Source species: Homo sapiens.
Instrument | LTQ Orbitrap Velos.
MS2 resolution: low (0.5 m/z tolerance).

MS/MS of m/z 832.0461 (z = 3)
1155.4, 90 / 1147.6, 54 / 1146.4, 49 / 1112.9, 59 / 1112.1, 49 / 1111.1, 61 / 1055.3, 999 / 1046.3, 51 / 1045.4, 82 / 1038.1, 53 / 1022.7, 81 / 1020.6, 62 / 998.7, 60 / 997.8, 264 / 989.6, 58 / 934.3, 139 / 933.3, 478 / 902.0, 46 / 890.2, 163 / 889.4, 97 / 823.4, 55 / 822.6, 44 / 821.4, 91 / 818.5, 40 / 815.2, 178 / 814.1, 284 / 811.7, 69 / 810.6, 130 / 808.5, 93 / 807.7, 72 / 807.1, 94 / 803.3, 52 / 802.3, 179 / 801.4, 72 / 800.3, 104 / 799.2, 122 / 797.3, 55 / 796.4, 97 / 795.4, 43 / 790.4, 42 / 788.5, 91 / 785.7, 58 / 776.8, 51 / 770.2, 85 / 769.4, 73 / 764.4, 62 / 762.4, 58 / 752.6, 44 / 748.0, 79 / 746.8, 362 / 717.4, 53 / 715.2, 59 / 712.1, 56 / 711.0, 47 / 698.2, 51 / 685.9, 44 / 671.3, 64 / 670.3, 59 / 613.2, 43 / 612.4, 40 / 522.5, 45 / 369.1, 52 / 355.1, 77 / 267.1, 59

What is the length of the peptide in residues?
Peptide length = 22 residues.

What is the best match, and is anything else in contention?
1. DASINESTGKPQM[Oxidation]VM[Oxidation]YYNQTKG [0.98]

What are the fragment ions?
ion	m/z
b4-H2O	369.1
b6-NH3	613.2
b7	717.4
y12(2+)	746.8
y20(3+)	770.2
b21(3+)	807.1
y13(2+)	810.6
b8	818.5
y15(2+)	889.4
y16(2+)	933.3
y17(2+)	997.8
y8	1020.6
b18-H2O(2+)	1022.7
y18-H2O(2+)	1045.4
y19(2+)	1111.1

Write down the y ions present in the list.
y8, y12, y13, y15, y16, y17, y19 and y20.